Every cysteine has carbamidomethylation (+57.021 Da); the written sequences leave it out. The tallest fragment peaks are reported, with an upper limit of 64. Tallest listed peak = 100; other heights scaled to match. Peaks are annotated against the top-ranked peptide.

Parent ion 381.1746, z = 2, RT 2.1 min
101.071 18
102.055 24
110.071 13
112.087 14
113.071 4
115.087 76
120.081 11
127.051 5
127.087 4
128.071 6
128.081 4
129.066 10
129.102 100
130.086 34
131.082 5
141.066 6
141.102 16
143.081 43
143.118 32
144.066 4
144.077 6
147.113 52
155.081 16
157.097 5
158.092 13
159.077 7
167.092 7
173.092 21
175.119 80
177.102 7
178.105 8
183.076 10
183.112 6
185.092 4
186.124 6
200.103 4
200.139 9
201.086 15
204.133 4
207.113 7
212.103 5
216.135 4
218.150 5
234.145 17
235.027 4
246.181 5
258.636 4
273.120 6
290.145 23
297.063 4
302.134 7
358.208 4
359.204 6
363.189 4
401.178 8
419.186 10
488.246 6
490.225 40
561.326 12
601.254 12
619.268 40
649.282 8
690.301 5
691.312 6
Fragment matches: 175.119 -> y1, 115.087 -> a2, 143.081 -> b2, 490.225 -> y4, 619.268 -> y5, 102.055 -> imm E, 290.145 -> y2, 112.087 -> imm R-17, 158.092 -> y1-17, 601.254 -> y5-18, 419.186 -> y3, 401.178 -> y3-18, 273.120 -> y2-17, 690.301 -> y6
Best match: AAEAEDR (secure)
PTMs: none | Precursor error: -0.7 ppm | Intensity explained: 41% | Neutral mass: 760.335 Da

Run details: The proteins were cleaved with trypsin. The spectra come from Q Exactive HF, and fragmentation was by HCD.